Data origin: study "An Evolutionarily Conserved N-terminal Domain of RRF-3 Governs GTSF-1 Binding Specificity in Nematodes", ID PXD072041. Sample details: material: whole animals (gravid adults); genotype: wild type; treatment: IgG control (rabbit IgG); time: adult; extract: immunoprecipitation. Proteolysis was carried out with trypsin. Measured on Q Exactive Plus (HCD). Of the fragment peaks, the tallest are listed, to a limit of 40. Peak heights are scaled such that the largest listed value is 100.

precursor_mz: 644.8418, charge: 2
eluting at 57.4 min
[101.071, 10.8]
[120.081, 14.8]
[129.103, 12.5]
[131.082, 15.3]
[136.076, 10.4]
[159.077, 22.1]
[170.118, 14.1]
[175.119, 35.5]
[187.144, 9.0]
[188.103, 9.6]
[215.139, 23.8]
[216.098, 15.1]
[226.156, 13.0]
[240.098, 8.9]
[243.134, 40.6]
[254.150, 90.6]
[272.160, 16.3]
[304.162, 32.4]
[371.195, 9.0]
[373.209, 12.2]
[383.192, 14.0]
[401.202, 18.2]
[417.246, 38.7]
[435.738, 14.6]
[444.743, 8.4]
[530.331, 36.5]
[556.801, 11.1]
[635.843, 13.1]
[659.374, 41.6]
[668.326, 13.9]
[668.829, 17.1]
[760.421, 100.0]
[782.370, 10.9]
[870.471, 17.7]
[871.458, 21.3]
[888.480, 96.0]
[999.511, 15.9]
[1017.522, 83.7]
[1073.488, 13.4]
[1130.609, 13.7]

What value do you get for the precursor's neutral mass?
Multiplying (m/z − 1.00728) by 2 gives a neutral mass of 1287.669 Da.

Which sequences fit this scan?
GTLEQTEIIER
Reliability: confident, 99%

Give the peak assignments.
101.07: immonium Q, 131.08: a2, 159.08: b2, 175.12: y1, 187.14: internal TL-CO, 215.14: internal TL, 243.13: internal LE, 254.15: b3-H2O, 272.16: b3, 304.16: y2, 371.20: internal LEQ, 373.21: a4, 383.19: b4-H2O, 401.20: b4, 417.25: y3, 435.74: y7-H2O(2+), 444.74: y7(2+), 530.33: y4, 556.80: y9-H2O(2+), 659.37: y5, 760.42: y6, 870.47: y7-H2O, 871.46: y7-NH3, 888.48: y7, 999.51: y8-H2O, 1017.52: y8, 1130.61: y9

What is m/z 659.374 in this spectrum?
m/z 659.374 corresponds to y5, i.e. the last 5 residues (EIIER), charge 1+.

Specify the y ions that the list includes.
y1, y2, y3, y4, y5, y6, y7, y8 and y9.